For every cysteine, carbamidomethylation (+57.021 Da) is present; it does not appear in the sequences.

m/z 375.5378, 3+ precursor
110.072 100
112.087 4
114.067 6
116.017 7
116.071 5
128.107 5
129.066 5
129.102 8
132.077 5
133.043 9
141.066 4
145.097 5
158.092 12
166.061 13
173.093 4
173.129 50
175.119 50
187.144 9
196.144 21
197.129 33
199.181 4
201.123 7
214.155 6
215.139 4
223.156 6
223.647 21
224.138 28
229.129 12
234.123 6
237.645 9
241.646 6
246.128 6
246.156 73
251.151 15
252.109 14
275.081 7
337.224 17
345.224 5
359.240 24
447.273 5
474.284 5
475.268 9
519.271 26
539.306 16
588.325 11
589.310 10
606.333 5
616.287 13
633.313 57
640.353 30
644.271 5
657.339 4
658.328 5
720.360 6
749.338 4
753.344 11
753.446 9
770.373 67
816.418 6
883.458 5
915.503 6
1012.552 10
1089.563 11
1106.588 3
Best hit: QLIHNCIAR
How sure: confident
Molecular formula: C47H81N17O13S
Calculated monoisotopic mass: 1123.5920 Da
Mass error: -0.4 ppm
Share of listed intensity explained: 63%
Bonds covered: 7 of 8
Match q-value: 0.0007
Order not fixed by the main ion series: Q1-L2
Explained peaks:
110.072 100 imm. H
112.087 4 imm. R-NH3
114.067 6 ?
116.017 7 ?
116.071 5 ?
128.107 5 ?
129.066 5 ?
129.102 8 ?
132.077 5 ?
133.043 9 imm. C(cam)
141.066 4 ?
145.097 5 ?
158.092 12 y1-NH3
166.061 13 ?
173.093 4 ?
173.129 50 ?
175.119 50 y1
187.144 9 ?
196.144 21 ?
197.129 33 ?
199.181 4 ?
201.123 7 ?
214.155 6 a2
215.139 4 ?
223.156 6 int IH-CO
223.647 21 ?
224.138 28 b2-H2O
229.129 12 y2-NH3
234.123 6 ?
237.645 9 b4-H2O++
241.646 6 ?
246.128 6 ?
246.156 73 y2
251.151 15 int IH
252.109 14 int HN
275.081 7 int NC
337.224 17 b3-H2O
345.224 5 ?
359.240 24 y3
447.273 5 ?
474.284 5 b4-H2O
475.268 9 b4-NH3
519.271 26 y4
539.306 16 ?
588.325 11 b5-H2O
589.310 10 b5-NH3
606.333 5 b5
616.287 13 y5-NH3
633.313 57 y5
640.353 30 ?
644.271 5 ?
657.339 4 ?
658.328 5 ?
720.360 6 ?
749.338 4 b6-NH3
753.344 11 y6-NH3
753.446 9 ?
770.373 67 y6
816.418 6 ?
883.458 5 y7
915.503 6 ?
1012.552 10 ?
1089.563 11 ?
1106.588 3 ?

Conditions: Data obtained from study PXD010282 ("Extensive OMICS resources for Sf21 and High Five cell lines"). Species listed for the study: Spodoptera frugiperda and Trichoplusia ni. Sample details: strain: Sf21; material: cells; extract: tryptic peptides, high pH reversed-phase prefractionated; method: MaxQuant Andromeda peak list, HCD FTMS. Proteins were cut into peptides with trypsin. The software merged each recognised isotope cluster into one peak at charge 1.